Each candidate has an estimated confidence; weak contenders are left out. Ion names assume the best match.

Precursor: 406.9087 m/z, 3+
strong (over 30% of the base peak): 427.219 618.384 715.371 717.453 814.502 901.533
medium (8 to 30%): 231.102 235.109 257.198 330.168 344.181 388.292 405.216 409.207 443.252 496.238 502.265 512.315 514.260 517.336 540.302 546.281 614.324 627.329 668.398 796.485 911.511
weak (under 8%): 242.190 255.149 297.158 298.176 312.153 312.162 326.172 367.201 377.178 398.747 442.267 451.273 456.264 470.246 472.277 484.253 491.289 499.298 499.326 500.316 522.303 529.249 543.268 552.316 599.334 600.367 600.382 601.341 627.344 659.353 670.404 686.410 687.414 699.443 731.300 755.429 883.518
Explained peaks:
388.29  y3 +LKK
517.34  y4 +E
618.38  y5 +T
717.45  y6 +V
814.50  y7 +P
901.53  y8 +S
451.27  y8^2
405.22  b4
502.27  b5 +P
601.34  b6 +V
257.20  y2-H2O
499.33  y4-H2O
500.32  y4-NH3
600.37  y5-H2O
699.44  y6-H2O
796.49  y7-H2O
398.75  y7-H2O^2
883.52  y8-H2O
442.27  y8-H2O^2
484.25  b5-H2O
235.11  int FS
298.18  int PVT
326.17  int TEL-H2O
330.17  int VTE
344.18  int TEL
427.22  int PVTE
443.25  int VTEL
472.28  int TELK
540.30  int PVTEL
668.40  int PVTELK
Plausible peptides:
#1 VAFSPVTELKK | confident
PTMs: none; Elemental formula: C57H95N13O16; Calculated monoisotopic mass: 1217.7020 Da; Intensity explained: 66%; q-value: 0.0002; Neutral mass: 1217.704 Da; Termini: one end was not made by the enzyme; Stretches of unproven order: V1-F3, L9-K11

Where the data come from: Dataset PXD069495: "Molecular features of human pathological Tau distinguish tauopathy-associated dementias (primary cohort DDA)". Derived from Homo sapiens. The sample: material: cerebral cortex; clinical group: Alzheimer disease; extract: sarkosyl-insoluble fraction. Peptides were generated by digestion with trypsin. Instrument = timsTOF Pro.